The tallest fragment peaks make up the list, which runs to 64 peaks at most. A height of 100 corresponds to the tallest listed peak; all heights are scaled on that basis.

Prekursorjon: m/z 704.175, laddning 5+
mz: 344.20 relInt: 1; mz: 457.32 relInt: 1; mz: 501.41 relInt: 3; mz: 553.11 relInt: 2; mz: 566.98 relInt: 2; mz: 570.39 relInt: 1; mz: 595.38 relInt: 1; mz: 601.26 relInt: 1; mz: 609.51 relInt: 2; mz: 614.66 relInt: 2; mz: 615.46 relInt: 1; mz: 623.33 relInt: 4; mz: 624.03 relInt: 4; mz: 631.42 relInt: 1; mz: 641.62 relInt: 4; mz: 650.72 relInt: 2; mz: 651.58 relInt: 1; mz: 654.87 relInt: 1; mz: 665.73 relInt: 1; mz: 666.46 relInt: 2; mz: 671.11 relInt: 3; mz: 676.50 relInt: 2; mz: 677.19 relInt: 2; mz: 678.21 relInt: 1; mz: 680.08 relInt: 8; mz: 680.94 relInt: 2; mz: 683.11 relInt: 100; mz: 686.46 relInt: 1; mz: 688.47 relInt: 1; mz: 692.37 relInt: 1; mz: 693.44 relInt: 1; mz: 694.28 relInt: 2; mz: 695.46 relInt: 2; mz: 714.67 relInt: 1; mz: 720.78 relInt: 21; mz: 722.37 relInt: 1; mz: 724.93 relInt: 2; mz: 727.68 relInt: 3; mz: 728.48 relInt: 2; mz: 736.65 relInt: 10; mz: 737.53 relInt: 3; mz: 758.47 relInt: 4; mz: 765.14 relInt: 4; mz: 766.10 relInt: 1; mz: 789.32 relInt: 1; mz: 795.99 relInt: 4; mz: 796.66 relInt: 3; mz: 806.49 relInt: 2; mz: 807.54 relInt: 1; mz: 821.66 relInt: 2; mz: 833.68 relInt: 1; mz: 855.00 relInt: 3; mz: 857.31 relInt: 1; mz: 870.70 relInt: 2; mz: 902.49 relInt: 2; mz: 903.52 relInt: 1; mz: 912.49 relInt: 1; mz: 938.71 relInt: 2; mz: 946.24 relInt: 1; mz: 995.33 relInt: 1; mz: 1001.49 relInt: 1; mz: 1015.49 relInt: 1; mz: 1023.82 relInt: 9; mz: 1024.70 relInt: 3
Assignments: y_14(2+) at 765.14, y_15(2+) +I at 821.66, y_19(2+) at 1023.82, y_19(3+) at 683.11, y_20(3+) +L at 720.78, y_22(3+) +LL at 795.99, b_9(2+) at 566.98, b_10(2+) +L at 623.33, b_11(2+) +L at 680.08, b_12(2+) +L at 736.65
Peptide: TNKYGEYYLLLLPGSYIIN(+0.98)VTVPGHDPHITK
Confidence: moderate
Alternatives: TN(+0.98)KYGEYYLLLLPGSYIINVTVPGHDPHITK (very weak)
Protein: Carboxypeptidase M (CPM, P14384) | Residues: 345-375

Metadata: Derived from Homo sapiens. Proteolysis was carried out with trypsin. Ion dissociation was performed by CID. Fragment tolerance: 0.5 m/z.